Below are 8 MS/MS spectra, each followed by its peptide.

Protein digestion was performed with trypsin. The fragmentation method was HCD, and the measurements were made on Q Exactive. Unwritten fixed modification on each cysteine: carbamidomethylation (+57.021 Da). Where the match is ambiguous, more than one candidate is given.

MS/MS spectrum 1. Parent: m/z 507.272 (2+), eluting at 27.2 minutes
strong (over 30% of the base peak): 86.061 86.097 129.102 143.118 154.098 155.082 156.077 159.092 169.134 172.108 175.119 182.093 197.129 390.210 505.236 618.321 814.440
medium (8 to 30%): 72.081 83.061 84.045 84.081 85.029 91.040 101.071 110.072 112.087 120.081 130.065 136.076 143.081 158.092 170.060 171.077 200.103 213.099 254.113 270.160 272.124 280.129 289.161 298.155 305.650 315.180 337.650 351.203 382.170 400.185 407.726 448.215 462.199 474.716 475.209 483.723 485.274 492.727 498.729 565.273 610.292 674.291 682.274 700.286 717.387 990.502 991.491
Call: QAPVLDTGGR, very strong, 99%
Modifications: none; Intensity explained: 39%; Cleavages seen: 7 of 9; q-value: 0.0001
Assigned peaks:
V immonium 72.081
Q-NH3 immonium 84.045
L/I immonium 86.097
a1 101.071
R-NH3 immonium 112.087
y1-NH3 158.092
a2 172.108
y1 175.119
b2-H2O 182.093
b2 200.103
b3-NH3 280.129
y3 289.161
y4 390.210
y8++ 407.726
y5 505.236
y6 618.321
y7 717.387
y8 814.440

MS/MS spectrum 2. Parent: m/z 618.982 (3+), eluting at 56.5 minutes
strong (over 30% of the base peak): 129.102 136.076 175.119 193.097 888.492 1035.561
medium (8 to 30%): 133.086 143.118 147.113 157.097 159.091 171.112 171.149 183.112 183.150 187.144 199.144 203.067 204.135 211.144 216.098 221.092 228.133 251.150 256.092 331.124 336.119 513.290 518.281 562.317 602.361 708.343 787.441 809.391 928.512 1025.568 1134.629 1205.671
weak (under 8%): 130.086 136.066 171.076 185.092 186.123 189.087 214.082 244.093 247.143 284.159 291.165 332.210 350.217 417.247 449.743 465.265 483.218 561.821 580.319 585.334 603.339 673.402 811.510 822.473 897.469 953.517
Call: GYDSAGVAVFTNAGKLER, very strong, 99%
Modifications: none; Intensity explained: 62%; Cleavages seen: 11 of 17; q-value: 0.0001
Assigned peaks:
internal-GV-CO 129.102
Y immonium 136.076
internal-VA-CO 143.118
internal-GV 157.097
internal-VA 171.112
y1 175.119
internal-GK 186.123
a2 193.097
internal-DS 203.067
internal-TN 216.098
b2 221.092
internal-AGV 228.133
internal-VF 247.143
internal-DSAG 331.124
b3 336.119
y3 417.247
y9++ 518.281
y5-NH3 585.334
y5 602.361
y11++ 603.339
y6 673.402
y7 787.441
y8 888.492
y9 1035.561
y10 1134.629
y11 1205.671

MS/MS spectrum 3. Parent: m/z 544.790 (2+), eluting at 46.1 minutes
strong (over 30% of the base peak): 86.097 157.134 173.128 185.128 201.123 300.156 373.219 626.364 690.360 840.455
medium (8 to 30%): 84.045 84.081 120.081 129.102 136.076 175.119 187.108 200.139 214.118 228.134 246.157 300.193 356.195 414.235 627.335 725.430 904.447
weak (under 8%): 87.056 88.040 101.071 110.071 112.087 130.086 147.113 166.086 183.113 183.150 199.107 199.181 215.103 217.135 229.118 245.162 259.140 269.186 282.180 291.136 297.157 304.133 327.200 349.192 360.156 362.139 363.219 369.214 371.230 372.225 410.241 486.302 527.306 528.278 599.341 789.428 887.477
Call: ALDVM(+15.99)GLPTR, very strong, 99%
Modifications: oxidation on M5; Intensity explained: 65%; Cleavages seen: 6 of 9; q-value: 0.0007
Assigned peaks:
L/I immonium 86.097
D immonium 88.040
R-NH3 immonium 112.087
a2 157.134
y1 175.119
b2 185.128
internal-DV-CO 187.108
internal-PT 199.107
internal-LD-CO 201.123
internal-DV 215.103
internal-LD 229.118
y2-NH3 259.140
b3 300.156
internal-VM(+15.99)G 304.133
y3-NH3 356.195
internal-DVM(+15.99) 362.139
internal-GLPT 369.214
y3 373.219
y4 486.302
y6-CH4SO 626.364
y6 690.360
y7-CH4SO 725.430
y7 789.428
y8-CH4SO 840.455
y8 904.447

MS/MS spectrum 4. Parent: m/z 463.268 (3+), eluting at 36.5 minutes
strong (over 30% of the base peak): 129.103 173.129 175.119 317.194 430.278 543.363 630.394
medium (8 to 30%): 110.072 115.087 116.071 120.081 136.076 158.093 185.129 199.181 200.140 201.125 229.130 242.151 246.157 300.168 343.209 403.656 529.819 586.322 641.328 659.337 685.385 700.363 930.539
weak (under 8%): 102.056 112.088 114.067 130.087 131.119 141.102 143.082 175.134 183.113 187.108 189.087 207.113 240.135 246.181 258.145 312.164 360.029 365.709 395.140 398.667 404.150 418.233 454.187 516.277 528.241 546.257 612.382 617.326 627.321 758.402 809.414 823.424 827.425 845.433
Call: ISEKGGSVSLLAAR, very strong, 99%
Modifications: none; Intensity explained: 62%; Cleavages seen: 11 of 13; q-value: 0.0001
Assigned peaks:
E immonium 102.056
R-NH3 immonium 112.088
internal-AA-CO 115.087
internal-AA 143.082
y1-NH3 158.093
a2 173.129
y1 175.119
b2-H2O 183.113
internal-LA 185.129
internal-SV 187.108
b2 201.125
y2-NH3 229.130
y2 246.157
b5++ 258.145
y3-NH3 300.168
y3 317.194
y4 430.278
y11++ 529.819
y5 543.363
y6-H2O 612.382
y6 630.394
b7-H2O 641.328
b7 659.337
b8 758.402
b9-H2O 827.425
b9 845.433
y10 930.539

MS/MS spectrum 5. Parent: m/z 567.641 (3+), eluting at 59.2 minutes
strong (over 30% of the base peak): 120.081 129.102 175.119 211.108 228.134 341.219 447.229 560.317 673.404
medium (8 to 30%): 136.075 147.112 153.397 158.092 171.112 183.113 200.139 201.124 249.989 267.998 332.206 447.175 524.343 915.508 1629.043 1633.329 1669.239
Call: LNILGQM(+15.99)NQIIGQSR, very strong, 99%
Modifications: oxidation on M7; Intensity explained: 61%; Cleavages seen: 7 of 14; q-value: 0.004
Assigned peaks:
y1-NH3 158.092
internal-LG 171.112
y1 175.119
a2 200.139
b2-NH3 211.108
b2 228.134
b3 341.219
y4 447.229
y5 560.317
y6 673.404
y8 915.508

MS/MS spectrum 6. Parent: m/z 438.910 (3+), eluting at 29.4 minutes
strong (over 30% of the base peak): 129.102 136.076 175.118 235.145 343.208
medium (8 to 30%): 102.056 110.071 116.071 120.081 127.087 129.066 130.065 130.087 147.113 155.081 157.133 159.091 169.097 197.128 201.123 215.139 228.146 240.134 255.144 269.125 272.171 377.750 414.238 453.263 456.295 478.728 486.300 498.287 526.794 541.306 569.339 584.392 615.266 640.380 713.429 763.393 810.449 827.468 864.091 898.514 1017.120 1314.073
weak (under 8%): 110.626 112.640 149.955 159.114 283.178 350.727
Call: VYGPANEKIPAR, very strong, 98%
Modifications: none; Intensity explained: 40%; Cleavages seen: 9 of 11; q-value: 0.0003
Assigned peaks:
E immonium 102.056
Y immonium 136.076
y1 175.118
y2-H2O 228.146
a2 235.145
y3 343.208
y7++ 414.238
y4 456.295
y9++ 498.287
y10++ 526.794
y5 584.392
y6 713.429
y7-NH3 810.449
y7 827.468
y8 898.514

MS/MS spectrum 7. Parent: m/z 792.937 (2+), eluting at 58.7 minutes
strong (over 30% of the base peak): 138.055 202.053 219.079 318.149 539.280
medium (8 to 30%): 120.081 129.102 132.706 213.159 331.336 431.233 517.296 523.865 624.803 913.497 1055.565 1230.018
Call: AM(+15.99)VLVAAPEGIAAVEK, strong, 90%
Modifications: oxidation on M2; Intensity explained: 66%; Cleavages seen: 6 of 15; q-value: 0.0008
Assigned peaks:
y1-H2O 129.102
internal-VL 213.159
b2 219.079
b3 318.149
b4 431.233
y5 517.296
internal-PEGIAA 539.280
y9 913.497
y11 1055.565

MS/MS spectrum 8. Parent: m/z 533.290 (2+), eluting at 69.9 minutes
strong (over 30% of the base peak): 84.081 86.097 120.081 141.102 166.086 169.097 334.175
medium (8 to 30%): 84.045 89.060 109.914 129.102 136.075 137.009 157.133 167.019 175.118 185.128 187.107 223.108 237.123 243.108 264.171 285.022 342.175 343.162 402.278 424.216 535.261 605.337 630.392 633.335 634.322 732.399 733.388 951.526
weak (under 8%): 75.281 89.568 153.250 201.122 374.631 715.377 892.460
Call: KYNGAVVPAF, strong, 90%
Modifications: none; Intensity explained: 38%; Cleavages seen: 4 of 9; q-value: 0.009
Assigned peaks:
K-NH3 immonium 84.081
F immonium 120.081
Y immonium 136.075
y1 166.086
y2 237.123
internal-NGA 243.108
a2 264.171
y3 334.175
internal-NGAV 342.175
a6 605.337
b6 633.335
b7-NH3 715.377
b7 732.399